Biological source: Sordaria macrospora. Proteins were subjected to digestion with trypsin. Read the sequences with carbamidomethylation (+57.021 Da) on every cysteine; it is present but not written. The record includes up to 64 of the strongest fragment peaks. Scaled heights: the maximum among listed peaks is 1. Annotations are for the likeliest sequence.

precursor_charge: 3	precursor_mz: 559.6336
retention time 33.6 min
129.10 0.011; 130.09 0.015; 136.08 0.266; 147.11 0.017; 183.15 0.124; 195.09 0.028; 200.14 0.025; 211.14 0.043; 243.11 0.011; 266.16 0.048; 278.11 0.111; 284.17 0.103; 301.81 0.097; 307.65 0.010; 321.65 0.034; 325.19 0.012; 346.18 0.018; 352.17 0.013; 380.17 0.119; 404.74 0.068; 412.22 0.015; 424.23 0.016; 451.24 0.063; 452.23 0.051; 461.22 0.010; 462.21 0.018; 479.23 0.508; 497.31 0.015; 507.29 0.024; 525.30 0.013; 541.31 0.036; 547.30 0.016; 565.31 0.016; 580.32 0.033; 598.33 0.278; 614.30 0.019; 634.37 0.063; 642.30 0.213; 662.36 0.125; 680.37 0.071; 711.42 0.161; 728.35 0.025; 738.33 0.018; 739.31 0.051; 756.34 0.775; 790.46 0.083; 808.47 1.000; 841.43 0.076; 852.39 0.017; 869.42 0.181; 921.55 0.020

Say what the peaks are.
129.10 = y_1-H2O, 130.09 = y_1-NH3, 136.08 = imm Y, 147.11 = y_1, 183.15 = internal IP-CO, 195.09 = b_2, 211.14 = internal IP, 243.11 = internal GGQ, 266.16 = y_2-H2O, 278.11 = internal YN, 284.17 = y_2, 321.65 = b_6^2+, 325.19 = internal NIP, 352.17 = a_4, 380.17 = b_4, 404.74 = y_8^2+, 412.22 = internal PLGGS, 451.24 = a_5, 461.22 = b_5-H2O, 462.21 = b_5-NH3, 479.23 = b_5, 525.30 = internal PLGGSL, 541.31 = y_5, 580.32 = y_6-H2O, 598.33 = y_6, 642.30 = b_6, 711.42 = y_7, 728.35 = a_7, 738.33 = b_7-H2O, 739.31 = b_7-NH3, 756.34 = b_7, 790.46 = y_8-H2O, 808.47 = y_8, 841.43 = a_8, 869.42 = b_8, 921.55 = y_9

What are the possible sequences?
HGGQVYNIPLGGSLHK
Match confidence: 0.99

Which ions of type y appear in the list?
y1, y2, y5, y6, y7, y8 and y9.